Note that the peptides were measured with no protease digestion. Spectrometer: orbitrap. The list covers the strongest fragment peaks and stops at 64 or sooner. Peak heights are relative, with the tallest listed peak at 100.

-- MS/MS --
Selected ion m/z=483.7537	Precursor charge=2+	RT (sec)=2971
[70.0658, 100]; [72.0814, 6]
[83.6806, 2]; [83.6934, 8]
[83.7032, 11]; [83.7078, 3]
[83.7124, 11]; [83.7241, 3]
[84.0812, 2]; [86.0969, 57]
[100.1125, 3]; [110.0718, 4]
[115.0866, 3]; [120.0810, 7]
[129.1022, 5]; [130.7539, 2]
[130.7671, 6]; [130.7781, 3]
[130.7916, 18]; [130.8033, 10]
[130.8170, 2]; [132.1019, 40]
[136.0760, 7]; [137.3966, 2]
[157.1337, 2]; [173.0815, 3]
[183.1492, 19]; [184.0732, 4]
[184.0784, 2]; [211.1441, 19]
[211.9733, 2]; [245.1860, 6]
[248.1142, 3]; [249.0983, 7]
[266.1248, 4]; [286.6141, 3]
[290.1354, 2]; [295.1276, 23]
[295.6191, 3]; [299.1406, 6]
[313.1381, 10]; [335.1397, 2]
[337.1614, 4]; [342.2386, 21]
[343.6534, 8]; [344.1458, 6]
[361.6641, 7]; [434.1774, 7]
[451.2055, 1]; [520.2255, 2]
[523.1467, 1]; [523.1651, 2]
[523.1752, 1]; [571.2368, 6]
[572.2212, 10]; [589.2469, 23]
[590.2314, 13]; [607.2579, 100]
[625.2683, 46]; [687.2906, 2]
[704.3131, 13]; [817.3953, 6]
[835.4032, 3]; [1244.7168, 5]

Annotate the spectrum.
132.1019 = y1; 245.1860 = y2; 342.2386 = y3; 266.1248 = b2; 337.1614 = b3; 451.2055 = b4; 625.2683 = b6; 313.1381 = b6^2; 361.6641 = b7^2; 835.4032 = b8; 248.1142 = b2-H2O; 249.0983 = b2-NH3; 434.1774 = b4-NH3; 520.2255 = b5-H2O; 607.2579 = b6-H2O; 704.3131 = b7-H2O; 817.3953 = b8-H2O; 183.1492 = internal PL-CO; 211.1441 = internal PL; 70.0658 = Imm-P; 86.0969 = Imm-L/I; 110.0718 = Imm-H

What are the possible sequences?
QHANSSPLL, firm

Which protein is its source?
Roundabout homolog 4 (ROBO4, Q8WZ75), residues 652 to 660.

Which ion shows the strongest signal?
m/z 70.0658 = Imm-P; the immonium ion of proline.